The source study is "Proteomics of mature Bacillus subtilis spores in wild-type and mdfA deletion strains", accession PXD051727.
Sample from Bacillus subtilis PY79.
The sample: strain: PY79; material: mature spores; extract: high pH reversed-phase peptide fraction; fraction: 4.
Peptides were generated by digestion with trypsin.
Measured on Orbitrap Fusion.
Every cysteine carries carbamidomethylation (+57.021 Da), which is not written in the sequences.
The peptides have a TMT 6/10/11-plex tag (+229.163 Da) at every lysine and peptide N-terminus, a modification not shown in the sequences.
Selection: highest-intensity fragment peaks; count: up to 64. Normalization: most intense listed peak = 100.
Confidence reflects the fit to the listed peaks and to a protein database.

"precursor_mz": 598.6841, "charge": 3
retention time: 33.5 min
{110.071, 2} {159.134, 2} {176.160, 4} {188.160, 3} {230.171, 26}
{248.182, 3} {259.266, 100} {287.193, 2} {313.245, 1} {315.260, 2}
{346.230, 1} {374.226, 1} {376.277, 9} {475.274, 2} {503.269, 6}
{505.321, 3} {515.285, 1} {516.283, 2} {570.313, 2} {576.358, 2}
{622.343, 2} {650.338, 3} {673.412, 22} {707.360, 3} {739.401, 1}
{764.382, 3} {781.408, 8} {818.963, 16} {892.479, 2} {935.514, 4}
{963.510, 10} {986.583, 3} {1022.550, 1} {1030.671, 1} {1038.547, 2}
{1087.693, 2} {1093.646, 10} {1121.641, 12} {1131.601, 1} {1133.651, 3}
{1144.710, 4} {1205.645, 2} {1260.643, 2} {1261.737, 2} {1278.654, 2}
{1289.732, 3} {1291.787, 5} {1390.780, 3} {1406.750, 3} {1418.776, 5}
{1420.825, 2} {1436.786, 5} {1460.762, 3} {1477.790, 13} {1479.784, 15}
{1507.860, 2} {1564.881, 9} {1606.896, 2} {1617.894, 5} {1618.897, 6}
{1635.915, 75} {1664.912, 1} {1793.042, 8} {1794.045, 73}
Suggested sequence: GSEFGGKPAEK (confidence 0.99)
Modifications: only the fixed ones
Formula: C72[13C]12H135N16[15N]3O23
Calculated monoisotopic mass: 1793.0292 Da
Matched intensity: 39%
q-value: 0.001
Source protein: Uncharacterized spore protein YtfJ (ytfJ, O34806)
Peptide ends: one end was not made by the enzyme
Matched peaks: cleaved tag (230.171) | b(1) (287.193) | a(2) (346.230) | b(2) (374.226) | y(1) (376.277) | a(3) (475.274) | b(3) (503.269) | y(2) (505.321) | y(3) (576.358) | a(4) (622.343) | b(4) (650.338) | y(4) (673.412) | b(5) (707.360) | b(6) (764.382) | y(5) (1030.671) | y(6) (1087.693) | a(7) (1093.646) | b(7) (1121.641) | y(7) (1144.710) | a(9) (1261.737) | b(9) (1289.732) | y(8) (1291.787) | a(10) (1390.780) | b(10) (1418.776) | y(9) (1420.825) | y(10) (1507.860) | p (1794.045)